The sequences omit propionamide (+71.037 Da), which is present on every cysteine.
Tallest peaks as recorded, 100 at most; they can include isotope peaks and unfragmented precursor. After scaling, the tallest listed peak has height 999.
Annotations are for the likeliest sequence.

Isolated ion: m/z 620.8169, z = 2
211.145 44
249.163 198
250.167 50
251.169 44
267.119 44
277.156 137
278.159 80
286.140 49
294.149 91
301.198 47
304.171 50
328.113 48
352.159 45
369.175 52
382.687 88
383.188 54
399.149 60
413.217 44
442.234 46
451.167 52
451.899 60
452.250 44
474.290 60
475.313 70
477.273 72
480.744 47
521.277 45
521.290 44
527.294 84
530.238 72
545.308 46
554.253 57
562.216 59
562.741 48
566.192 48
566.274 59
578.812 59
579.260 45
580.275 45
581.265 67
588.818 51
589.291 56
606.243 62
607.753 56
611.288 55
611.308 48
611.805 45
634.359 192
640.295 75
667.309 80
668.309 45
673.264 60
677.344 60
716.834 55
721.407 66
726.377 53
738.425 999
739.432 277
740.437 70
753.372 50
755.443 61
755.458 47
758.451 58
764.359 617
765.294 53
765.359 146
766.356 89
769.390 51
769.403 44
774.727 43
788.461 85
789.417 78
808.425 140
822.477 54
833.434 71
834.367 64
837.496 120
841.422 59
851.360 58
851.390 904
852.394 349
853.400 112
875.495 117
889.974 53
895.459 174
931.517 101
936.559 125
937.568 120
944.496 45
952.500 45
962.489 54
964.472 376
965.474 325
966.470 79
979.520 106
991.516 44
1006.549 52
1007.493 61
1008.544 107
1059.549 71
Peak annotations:
851.390	y7
764.359	y6
964.472	y8
852.394	y7 isotope
965.474	y8 isotope
249.163	a2
765.359	y6 isotope
277.156	b2
853.400	y7 2nd isotope
766.356	y6 2nd isotope
382.687	y6^2+
667.309	y5
966.470	y8 2nd isotope
477.273	b4
1059.549	y9-H2O
834.367	y7-NH3
383.188	y6^2+ isotope
250.167	a2 isotope
580.275	y4
668.309	y5 isotope
Leading candidate: YLISPSEFER (confidence 99%)
PTMs: none
Monoisotopic mass: 1239.6136 Da
Precursor mass error: +4.6 ppm
Explained intensity: 38%
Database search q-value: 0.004

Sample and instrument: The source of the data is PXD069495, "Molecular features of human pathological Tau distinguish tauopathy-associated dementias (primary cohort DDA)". Sample species: Homo sapiens. Sample details: material: cerebral cortex; clinical group: chronic traumatic encephalopathy; extract: sarkosyl-insoluble fraction. The peptides result from digestion with trypsin. Instrument used: timsTOF Pro.